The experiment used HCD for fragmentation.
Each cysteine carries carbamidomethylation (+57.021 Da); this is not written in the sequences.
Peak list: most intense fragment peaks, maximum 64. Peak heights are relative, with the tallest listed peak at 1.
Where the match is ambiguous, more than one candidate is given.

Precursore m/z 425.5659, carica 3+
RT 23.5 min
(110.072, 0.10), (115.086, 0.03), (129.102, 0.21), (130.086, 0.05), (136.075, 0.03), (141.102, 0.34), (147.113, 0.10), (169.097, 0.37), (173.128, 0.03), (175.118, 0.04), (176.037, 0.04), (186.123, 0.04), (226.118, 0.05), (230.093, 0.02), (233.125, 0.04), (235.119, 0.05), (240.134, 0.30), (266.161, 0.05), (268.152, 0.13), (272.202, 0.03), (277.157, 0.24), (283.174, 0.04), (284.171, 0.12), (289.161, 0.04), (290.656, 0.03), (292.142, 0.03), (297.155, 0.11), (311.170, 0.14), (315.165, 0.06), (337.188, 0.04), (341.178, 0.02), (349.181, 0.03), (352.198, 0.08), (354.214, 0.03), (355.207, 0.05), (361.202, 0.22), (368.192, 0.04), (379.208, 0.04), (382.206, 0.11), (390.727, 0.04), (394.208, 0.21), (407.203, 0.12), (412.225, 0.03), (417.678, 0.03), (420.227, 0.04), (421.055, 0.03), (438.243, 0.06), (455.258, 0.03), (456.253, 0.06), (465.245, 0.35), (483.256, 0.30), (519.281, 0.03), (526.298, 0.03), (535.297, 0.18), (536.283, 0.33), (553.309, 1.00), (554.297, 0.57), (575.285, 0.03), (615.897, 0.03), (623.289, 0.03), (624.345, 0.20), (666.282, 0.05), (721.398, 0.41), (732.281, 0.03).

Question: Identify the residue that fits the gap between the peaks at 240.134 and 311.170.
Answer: The observed gap, 71.036, agrees with the residue mass of alanine (A), 71.037.

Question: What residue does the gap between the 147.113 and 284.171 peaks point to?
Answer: The observed gap, 137.058, agrees with the residue mass of histidine (H), 137.059.

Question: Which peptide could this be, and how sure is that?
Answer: {"APAAATAPAPTAHK": "98%"}

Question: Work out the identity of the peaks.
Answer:
| m/z | ion |
|---|---|
| 110.072 | immonium H |
| 129.102 | y(1)-H2O |
| 130.086 | y(1)-NH3 |
| 141.102 | a(2) |
| 147.113 | y(1) |
| 169.097 | b(2) |
| 240.134 | b(3) |
| 266.161 | y(2)-H2O |
| 268.152 | y(5)-H2O²⁺ |
| 277.157 | y(5)²⁺ |
| 283.174 | a(4) |
| 284.171 | y(2) |
| 311.170 | b(4) |
| 315.165 | int AAAT |
| 337.188 | int APAP |
| 352.198 | y(7)-H2O²⁺ |
| 354.214 | a(5) |
| 355.207 | y(3) |
| 361.202 | y(7)²⁺ |
| 382.206 | b(5) |
| 407.203 | int PTAH |
| 438.243 | y(4)-H2O |
| 455.258 | a(6) |
| 456.253 | y(4) |
| 465.245 | b(6)-H2O |
| 483.256 | b(6) |
| 526.298 | a(7) |
| 535.297 | y(5)-H2O |
| 536.283 | b(7)-H2O |
| 553.309 | y(5) |
| 554.297 | b(7) |
| 624.345 | y(6) |
| 721.398 | y(7) |

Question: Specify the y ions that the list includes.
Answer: y1, y2, y3, y4, y5, y6 and y7.

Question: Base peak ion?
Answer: The signal at m/z 553.309 corresponds to y(5), namely the last 5 residues (PTAHK), charge 1+.